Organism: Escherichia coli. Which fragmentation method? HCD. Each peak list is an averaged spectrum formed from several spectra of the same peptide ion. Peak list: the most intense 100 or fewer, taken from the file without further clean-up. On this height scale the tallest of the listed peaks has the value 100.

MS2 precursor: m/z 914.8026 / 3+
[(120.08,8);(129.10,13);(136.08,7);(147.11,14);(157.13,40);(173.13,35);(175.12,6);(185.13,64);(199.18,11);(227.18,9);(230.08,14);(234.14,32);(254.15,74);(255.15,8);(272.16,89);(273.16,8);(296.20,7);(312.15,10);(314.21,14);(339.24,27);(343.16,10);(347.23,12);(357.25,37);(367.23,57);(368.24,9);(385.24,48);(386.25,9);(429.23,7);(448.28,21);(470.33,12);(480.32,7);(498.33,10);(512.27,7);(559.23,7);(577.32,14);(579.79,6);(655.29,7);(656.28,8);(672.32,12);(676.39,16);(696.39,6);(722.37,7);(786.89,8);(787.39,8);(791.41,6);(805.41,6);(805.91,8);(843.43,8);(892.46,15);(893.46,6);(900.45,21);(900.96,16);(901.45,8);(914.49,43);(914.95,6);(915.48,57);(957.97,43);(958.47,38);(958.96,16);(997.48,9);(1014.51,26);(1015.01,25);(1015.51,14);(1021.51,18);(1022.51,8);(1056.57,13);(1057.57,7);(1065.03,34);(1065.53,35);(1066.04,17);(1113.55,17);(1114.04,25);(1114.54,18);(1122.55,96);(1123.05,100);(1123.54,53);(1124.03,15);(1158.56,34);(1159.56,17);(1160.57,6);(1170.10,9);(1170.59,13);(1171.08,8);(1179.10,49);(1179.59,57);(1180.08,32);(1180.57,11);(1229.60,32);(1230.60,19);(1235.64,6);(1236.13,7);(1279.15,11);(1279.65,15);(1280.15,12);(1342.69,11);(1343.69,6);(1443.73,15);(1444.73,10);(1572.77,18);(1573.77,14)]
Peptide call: LASLIDTIDN[Deamidated]IETLAHETDVETLSK, probability 99%
Molecular formula: C118H196N28O46; Monoisotopic mass: 2741.3859 Da
Fragment assignments:
ion	m/z
y1-H2O	129.10
y1	147.11
a2	157.13
b2	185.13
int. LI-CO	199.18
int. LI	227.18
y2	234.14
b3-H2O	254.15
b3-H2O isotope	255.15
b3	272.16
b3 isotope	273.16
int. SLI-H2O	296.20
int. SLI	314.21
y3	347.23
a4	357.25
b4-H2O	367.23
b4-H2O isotope	368.24
b4	385.24
b4 isotope	386.25
int. SLID	429.23
y4	448.28
a5	470.33
b5-H2O	480.32
b5	498.33
y5	577.32
y10^2	579.79
y6	676.39
b7-H2O	696.39
y13^2	722.37
y14^2	786.89
y14^2 isotope	787.39
y7	791.41
y15^2	843.43
y8	892.46
y8 isotope	893.46
y9	1021.51
y9 isotope	1022.51
y10	1158.56
y10 isotope	1159.56
y10 2nd isotope	1160.57
y11	1229.60
y11 isotope	1230.60
y12	1342.69
y12 isotope	1343.69
y13	1443.73
y13 isotope	1444.73
y14	1572.77
y14 isotope	1573.77